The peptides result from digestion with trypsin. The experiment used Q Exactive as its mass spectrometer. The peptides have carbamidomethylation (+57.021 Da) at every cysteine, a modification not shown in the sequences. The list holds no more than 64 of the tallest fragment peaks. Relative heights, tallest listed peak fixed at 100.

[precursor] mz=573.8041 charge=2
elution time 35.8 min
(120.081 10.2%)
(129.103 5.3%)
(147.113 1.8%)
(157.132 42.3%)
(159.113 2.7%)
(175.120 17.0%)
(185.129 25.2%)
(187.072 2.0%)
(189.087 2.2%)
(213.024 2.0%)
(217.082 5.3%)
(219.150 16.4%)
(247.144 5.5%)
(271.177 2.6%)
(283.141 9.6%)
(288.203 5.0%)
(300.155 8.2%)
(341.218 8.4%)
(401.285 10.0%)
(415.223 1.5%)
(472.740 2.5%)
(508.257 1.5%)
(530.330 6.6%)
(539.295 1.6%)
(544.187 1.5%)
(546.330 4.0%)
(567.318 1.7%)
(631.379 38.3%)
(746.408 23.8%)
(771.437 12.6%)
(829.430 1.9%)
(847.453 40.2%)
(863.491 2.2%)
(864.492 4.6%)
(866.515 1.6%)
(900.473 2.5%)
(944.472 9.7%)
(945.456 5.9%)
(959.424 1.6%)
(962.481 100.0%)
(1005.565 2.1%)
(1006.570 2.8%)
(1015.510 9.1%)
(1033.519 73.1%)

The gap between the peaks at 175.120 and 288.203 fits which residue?
It works out to 113.083, which fits leucine or isoleucine (L/I) (residue mass 113.084).

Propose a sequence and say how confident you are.
IADTDTEIIR, secure

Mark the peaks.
{"157.132": "a2", "175.120": "y1", "185.129": "b2", "187.072": "int(AD)", "189.087": "int(DT-CO)", "217.082": "int(DT)", "271.177": "y2-NH3", "288.203": "y2", "300.155": "b3", "401.285": "y3", "415.223": "y7-H2O++", "472.740": "y8-H2O++", "508.257": "y9-H2O++", "530.330": "y4", "631.379": "y5", "746.408": "y6", "847.453": "y7", "944.472": "y8-H2O", "945.456": "y8-NH3", "962.481": "y8", "1015.510": "y9-H2O", "1033.519": "y9"}

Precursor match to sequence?
The calculated m/z is 573.8037, so the error is +0.7 ppm.